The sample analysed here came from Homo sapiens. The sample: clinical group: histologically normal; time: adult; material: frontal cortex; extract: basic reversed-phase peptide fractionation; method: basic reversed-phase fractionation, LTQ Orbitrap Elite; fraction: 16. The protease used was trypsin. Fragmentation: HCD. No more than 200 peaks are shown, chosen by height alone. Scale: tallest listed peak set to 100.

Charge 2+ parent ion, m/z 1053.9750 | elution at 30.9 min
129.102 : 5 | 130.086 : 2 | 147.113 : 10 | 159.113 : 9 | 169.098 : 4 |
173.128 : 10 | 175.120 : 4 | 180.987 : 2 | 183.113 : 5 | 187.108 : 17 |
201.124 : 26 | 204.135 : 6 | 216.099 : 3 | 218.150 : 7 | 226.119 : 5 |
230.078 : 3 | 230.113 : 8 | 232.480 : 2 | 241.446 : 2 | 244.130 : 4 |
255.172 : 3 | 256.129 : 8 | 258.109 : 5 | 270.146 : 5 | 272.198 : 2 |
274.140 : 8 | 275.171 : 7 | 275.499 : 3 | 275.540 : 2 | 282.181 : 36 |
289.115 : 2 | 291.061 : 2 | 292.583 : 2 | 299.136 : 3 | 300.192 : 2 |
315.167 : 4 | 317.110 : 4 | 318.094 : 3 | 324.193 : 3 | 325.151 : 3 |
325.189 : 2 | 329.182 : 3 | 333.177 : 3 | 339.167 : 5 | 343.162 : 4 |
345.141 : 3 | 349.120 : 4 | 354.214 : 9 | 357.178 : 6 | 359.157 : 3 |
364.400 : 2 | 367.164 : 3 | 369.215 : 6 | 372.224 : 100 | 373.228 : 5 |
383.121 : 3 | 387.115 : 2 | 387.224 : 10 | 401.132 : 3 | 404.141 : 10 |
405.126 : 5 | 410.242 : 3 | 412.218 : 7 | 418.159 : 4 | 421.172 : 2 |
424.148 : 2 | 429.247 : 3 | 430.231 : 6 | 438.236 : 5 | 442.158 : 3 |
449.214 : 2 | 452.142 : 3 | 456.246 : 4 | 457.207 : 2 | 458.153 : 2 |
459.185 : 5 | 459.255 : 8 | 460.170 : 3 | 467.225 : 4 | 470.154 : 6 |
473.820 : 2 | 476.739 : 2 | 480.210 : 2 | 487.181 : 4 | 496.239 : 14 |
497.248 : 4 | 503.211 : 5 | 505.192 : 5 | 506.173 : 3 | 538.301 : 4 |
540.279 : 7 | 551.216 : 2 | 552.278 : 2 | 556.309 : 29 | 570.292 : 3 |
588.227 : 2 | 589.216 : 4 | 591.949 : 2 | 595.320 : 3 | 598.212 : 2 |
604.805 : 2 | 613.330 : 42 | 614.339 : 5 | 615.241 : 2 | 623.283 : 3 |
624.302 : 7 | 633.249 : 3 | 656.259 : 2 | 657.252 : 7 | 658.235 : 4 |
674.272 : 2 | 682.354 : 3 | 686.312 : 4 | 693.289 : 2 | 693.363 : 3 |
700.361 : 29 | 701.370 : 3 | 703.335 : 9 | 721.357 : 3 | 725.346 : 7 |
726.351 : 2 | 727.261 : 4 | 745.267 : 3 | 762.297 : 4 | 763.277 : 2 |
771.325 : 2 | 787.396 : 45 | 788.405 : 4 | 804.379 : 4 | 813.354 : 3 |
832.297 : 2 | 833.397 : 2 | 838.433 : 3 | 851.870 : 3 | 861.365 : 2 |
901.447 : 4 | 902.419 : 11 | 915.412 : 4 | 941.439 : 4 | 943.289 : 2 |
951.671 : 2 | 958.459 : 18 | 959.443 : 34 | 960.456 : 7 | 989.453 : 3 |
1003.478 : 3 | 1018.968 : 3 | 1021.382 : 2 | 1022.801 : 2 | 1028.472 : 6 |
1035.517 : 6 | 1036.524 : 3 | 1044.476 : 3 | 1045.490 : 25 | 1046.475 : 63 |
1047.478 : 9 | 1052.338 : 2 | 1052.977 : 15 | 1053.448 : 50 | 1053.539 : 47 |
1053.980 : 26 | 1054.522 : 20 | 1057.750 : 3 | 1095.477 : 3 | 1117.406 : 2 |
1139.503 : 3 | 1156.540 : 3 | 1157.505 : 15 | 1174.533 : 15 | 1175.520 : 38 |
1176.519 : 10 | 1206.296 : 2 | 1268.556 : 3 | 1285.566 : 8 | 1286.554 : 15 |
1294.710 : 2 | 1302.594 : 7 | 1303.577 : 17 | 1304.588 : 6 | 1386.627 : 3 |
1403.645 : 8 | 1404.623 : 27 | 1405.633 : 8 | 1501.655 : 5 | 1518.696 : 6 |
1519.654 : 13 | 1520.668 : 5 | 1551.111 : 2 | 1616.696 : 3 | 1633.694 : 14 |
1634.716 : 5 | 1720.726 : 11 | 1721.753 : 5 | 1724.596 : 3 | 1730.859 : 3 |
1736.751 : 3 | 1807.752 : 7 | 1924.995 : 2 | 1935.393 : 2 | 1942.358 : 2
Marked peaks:
129.102 → y(1)-H2O
130.086 → y(1)-NH3
147.113 → y(1)
159.113 → internal SV-CO
169.098 → internal SV-H2O
173.128 → a(2)
183.113 → b(2)-H2O
187.108 → internal SV
201.124 → b(2)
218.150 → y(2)
226.119 → internal PGA
230.078 → internal ND
230.113 → internal TQ
256.129 → internal SVS-H2O
258.109 → internal QE
272.198 → a(3)
274.140 → internal SVS
275.171 → y(3)
282.181 → b(3)-H2O
289.115 → internal SSN
300.192 → b(3)
317.110 → internal SND
339.167 → internal GPSP
345.141 → internal DTQ
354.214 → y(4)-H2O
359.157 → internal TQE
369.215 → b(4)-H2O
372.224 → y(4)
373.228 → y(4) iso1
387.224 → b(4)
404.141 → internal SSND
418.159 → internal SNDT
456.246 → b(5)-H2O
459.185 → internal NDTQ
459.255 → y(5)
538.301 → y(6)-H2O
556.309 → y(6)
570.292 → b(6)-H2O
595.320 → y(7)-H2O
613.330 → y(7)
682.354 → y(8)-H2O
700.361 → y(8)
701.370 → y(8) iso1
787.396 → y(9)
788.405 → y(9) iso1
804.379 → b(8)
851.870 → y(18)-H2O²⁺
902.419 → y(10)
915.412 → b(9)-NH3
941.439 → y(11)-H2O
959.443 → y(11)
1028.472 → y(12)-H2O
1046.475 → y(12)
1047.478 → y(12) iso1
1053.980 → parent²⁺
1157.505 → y(13)-H2O
1175.520 → y(13)
1176.519 → y(13) iso1
1285.566 → y(14)-H2O
1286.554 → y(14)-NH3
1303.577 → y(14)
1304.588 → y(14) iso1
1404.623 → y(15)
1405.633 → y(15) iso1
1519.654 → y(16)
1520.668 → y(16) iso1
1633.694 → y(17)
1720.726 → y(18)
1807.752 → y(19)
Rank 1: LSVSSNDTQESGN[Deamidated]SSGPSPGAK (prob. 0.98)
Modifications: deamidation on N13
Elemental formula: C83H135N25O39
Calculated mass: 2105.9349 Da
Bonds covered: 20 of 21
Protein: Brefeldin A-inhibited guanine nucleotide-exchange protein 1 (ARFGEF1, Q9Y6D6)
Protein positions: 393-414
Organism: Homo sapiens
Order not fixed by the main ion series: L1-S2